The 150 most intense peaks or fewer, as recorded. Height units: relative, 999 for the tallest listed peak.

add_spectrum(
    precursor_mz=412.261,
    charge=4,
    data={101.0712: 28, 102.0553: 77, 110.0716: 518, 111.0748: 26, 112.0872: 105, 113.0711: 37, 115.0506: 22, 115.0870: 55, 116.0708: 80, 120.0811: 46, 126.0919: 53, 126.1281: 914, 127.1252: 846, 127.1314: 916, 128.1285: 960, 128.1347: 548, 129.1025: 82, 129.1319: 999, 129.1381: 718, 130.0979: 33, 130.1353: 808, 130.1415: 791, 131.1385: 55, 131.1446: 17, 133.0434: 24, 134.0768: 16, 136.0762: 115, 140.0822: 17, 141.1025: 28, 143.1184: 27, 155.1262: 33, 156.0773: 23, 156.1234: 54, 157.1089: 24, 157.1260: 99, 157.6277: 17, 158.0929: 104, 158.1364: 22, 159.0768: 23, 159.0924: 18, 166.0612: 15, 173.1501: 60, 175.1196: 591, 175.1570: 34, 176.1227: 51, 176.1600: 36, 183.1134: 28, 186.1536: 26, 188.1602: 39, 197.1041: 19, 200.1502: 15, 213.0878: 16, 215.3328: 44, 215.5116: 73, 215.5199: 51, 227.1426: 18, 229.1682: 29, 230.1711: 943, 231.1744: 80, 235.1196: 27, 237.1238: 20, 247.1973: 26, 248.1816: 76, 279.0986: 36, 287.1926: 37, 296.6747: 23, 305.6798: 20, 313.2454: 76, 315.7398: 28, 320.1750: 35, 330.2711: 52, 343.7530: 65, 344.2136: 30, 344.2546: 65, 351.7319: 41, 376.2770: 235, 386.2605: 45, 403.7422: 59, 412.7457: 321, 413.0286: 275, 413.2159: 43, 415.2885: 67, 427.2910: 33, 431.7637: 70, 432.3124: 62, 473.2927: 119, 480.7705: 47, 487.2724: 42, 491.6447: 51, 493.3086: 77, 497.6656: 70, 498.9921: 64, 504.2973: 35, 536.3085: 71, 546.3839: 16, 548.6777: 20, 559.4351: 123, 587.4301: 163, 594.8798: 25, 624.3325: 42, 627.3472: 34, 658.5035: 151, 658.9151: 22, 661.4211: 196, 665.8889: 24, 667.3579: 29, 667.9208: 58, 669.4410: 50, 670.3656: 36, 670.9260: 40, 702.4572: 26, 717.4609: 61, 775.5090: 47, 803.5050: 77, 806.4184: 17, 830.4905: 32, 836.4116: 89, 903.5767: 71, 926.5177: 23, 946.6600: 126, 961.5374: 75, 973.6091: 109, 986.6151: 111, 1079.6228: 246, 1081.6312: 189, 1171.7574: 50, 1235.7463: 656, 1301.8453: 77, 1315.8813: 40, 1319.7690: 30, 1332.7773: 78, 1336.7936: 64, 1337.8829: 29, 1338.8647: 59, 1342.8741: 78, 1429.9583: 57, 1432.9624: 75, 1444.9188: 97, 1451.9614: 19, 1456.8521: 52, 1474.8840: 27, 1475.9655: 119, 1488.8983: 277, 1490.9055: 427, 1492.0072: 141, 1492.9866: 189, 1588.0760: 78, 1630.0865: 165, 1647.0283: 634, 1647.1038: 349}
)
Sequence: (+229.16)-K(+229.16)VPSDK(+229.16)ER, 90%
Chemical formula: C64[13C]12H131N16[15N]3O20
Intensity explained: 52%
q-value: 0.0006
Organism: Homo sapiens
Neutral mass: 1645.015 Da
Fragment ions: 129.1319 tag reporter, 128.1285 tag reporter, 230.1711 tag ion, 127.1314 tag reporter, 126.1281 tag reporter, 127.1252 tag reporter, 130.1353 tag reporter, 130.1415 tag reporter, 129.1381 tag reporter, 175.1196 y1, 128.1347 tag reporter, 661.4211 y3, 587.4301 b1, 658.5035 a2, 559.4351 a1, 112.0872 Imm-R-NH3, 158.0929 y1-NH3, 231.1744 tag ion isotope, 1342.8741 b6, 102.0553 Imm-E, 493.3086 b5++, 343.7530 b2++, 131.1385 tag reporter, 176.1227 y1 isotope, 480.7705 y6++, 157.1089 y1-H2O, 131.1446 tag reporter

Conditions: Species of origin: Homo sapiens. Sample conditions: strain: iPSC line with NKX2-1 GFP and SFTPC tdTomato reporters; material: iPSC-derived alveolar epithelial type 2 cells; genotype: doxycycline-inducible KRAS G12D in AAVS1; extract: whole proteome; tmt mix: doxycycline vs vehicle. Protease: trypsin. The spectra were recorded on Q Exactive HF-X. The software merged each recognised isotope cluster into one peak at charge 1.